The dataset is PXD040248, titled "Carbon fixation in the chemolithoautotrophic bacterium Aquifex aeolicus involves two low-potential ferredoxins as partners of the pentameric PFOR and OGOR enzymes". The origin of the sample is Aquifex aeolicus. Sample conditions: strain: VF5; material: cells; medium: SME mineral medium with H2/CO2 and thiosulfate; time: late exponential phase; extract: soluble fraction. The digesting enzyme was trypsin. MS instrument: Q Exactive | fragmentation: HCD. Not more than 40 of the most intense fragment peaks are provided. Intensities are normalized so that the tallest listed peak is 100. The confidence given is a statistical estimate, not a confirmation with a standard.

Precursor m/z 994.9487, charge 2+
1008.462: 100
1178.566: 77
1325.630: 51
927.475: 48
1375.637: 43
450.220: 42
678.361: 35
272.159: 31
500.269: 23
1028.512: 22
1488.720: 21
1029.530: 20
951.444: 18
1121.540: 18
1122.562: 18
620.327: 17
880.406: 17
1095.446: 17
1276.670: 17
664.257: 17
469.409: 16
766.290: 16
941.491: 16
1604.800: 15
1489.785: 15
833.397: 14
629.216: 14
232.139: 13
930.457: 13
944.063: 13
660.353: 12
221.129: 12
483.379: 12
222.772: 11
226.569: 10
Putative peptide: FTDGNEFGLGAEMGISTDK [90%]
Modified residues: none
Chemical formula: C85H129N21O32S
Monoisotopic mass: 1987.8833 Da
Explained intensity: 43%
Backbone bonds with an ion: 8 of 18
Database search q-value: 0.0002
Protein: Gamma-glutamyl phosphate reductase (proA, O67166)
Location: 378-396
Taxon: Aquifex aeolicus
Neutral mass: 1987.883 Da
Marked peaks: a2 at 221.129, y4 at 450.220, y6 at 620.327, b6 at 664.257, y8 at 880.406, y9 at 951.444, y10 at 1008.462, y11 at 1121.540, y12 at 1178.566, y13 at 1325.630